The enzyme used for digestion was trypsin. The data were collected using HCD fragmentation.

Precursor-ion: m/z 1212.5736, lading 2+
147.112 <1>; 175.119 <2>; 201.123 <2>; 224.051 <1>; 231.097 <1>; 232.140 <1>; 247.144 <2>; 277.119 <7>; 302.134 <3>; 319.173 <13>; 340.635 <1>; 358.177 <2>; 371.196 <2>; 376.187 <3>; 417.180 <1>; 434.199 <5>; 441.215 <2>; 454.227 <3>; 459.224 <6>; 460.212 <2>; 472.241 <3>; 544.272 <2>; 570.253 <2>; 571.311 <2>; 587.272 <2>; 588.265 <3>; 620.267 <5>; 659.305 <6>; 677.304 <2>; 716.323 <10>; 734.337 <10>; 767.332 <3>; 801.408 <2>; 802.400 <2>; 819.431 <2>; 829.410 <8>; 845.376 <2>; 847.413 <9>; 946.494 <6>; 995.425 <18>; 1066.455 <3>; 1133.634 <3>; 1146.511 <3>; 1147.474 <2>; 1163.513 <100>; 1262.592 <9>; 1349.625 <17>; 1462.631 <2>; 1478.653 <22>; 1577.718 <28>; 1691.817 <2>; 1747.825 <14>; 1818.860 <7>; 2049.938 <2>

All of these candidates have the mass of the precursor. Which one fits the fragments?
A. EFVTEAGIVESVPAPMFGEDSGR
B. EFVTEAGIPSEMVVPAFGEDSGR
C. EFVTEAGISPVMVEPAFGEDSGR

Option: A; peptide: EFVTEAGIVESVPAPMFGEDSGR.

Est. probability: 99%
Assignments:
mz,ion
175.12,y1
201.12,int(VT)
231.10,int(TE)
232.14,y2
247.14,int(FV)
277.12,b2
302.13,int(TEA)
319.17,y3
358.18,b3-H2O
376.19,b3
417.18,y4-NH3
434.20,y4
459.22,b4-H2O
588.27,b5-H2O
620.27,y6
659.31,b6-H2O
677.30,b6
716.32,b7-H2O
734.34,b7
767.33,y7
829.41,b8-H2O
847.41,b8
946.49,b9
995.43,y9
1066.46,y10
1163.51,y11
1262.59,y12
1349.63,y13
1478.65,y14
1577.72,y15
1747.83,y17
1818.86,y18